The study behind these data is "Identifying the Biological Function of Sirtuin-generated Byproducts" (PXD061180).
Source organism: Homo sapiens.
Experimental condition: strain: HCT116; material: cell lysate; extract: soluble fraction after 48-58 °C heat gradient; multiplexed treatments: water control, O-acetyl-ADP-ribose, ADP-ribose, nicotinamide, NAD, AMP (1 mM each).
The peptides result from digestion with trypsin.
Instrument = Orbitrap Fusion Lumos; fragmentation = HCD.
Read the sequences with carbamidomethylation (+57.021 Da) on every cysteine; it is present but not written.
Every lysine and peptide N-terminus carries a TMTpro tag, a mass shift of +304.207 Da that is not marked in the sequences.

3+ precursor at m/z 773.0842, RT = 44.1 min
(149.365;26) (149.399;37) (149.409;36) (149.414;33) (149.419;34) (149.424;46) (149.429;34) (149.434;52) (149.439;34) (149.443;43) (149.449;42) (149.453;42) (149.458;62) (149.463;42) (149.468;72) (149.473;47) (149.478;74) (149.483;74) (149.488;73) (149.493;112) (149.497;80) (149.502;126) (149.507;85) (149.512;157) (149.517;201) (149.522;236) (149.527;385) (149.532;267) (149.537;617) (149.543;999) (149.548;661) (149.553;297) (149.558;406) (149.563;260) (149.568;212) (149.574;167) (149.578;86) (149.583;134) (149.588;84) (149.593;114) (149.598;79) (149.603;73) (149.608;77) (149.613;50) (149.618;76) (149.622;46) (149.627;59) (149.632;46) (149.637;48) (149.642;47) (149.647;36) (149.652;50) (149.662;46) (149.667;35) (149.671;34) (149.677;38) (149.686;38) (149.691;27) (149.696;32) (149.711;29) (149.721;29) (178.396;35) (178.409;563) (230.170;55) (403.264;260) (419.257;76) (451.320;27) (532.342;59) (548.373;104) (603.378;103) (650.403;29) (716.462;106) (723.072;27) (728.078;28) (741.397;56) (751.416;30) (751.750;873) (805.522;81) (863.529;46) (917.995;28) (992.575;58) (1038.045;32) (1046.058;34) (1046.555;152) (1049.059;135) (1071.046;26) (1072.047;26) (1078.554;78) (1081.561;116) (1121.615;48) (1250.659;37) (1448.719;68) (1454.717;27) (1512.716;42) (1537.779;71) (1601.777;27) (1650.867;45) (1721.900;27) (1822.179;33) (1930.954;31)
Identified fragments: y1 +K (451.320); y2 +P (548.373); y4 +TR (805.522); y4 2+ (403.264); y9 (1454.717); y10 +F (1601.777); b1 +N (419.257); b2 +L (532.342); b3 +A (603.378); b4 +L (716.462); b5 +F (863.529); b6 +E (992.575); b7 +E (1121.615); b8 +E (1250.659); b10 +M(+15.99)D (1512.716); y10-CH4SO (1537.779); y11-CH4SO (1650.867); y12-CH4SO (1721.900); b10-CH4SO (1448.719); p-CH4SO 3+ (751.750)
Peptide candidates: {"NLALFEEEM(+15.99)DTRPK": "90%"}
Calculated mass: 2316.2281 Da
Cleavages seen: 11 of 13
Protein: Solute carrier family 12 member 6 (SLC12A6, Q9UHW9)
Organism: Homo sapiens
Residues whose order the peaks leave open: M9-D10, T11-R12